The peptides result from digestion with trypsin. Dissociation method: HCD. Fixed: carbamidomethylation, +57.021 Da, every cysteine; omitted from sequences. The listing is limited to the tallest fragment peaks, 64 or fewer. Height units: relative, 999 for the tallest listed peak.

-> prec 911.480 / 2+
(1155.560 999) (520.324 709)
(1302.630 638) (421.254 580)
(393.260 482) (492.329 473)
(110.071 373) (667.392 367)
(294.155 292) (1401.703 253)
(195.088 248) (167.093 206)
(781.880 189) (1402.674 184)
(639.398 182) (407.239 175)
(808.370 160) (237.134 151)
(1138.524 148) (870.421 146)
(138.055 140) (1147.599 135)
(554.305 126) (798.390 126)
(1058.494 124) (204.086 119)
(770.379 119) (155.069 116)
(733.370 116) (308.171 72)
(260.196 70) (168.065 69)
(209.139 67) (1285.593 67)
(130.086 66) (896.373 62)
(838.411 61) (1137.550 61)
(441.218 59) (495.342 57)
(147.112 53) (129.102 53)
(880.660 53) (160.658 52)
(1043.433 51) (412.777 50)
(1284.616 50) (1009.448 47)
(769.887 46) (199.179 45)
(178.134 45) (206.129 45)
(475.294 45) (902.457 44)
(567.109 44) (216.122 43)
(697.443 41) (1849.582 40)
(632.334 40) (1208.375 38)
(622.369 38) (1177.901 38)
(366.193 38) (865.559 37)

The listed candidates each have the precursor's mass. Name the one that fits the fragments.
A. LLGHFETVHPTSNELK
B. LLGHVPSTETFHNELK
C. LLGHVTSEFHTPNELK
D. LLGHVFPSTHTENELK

D, which is LLGHVFPSTHTENELK. Series b and y, matched ions: 8 for A, 10 for B, 10 for C and 15 for D.

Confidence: 0.99
Peak identities:
immonium H	110.07
y1-H2O	129.10
y1-NH3	130.09
y1	147.11
internal GH-CO	167.09
internal GH	195.09
a2	199.18
internal HV-CO	209.14
internal HV	237.13
y2	260.20
internal GHV	294.16
internal LGH	308.17
a4	393.26
internal LGHV	407.24
b4	421.25
a5	492.33
b5	520.32
a6	639.40
b6	667.39
y6	733.37
y13++	769.89
b14++	781.88
y14++	798.39
b15++	838.41
y7	870.42
p-H2O++	902.46
y9	1058.49
y10-H2O	1137.55
y10-NH3	1138.52
y10	1155.56
y11-H2O	1284.62
y11-NH3	1285.59
y11	1302.63
y12	1401.70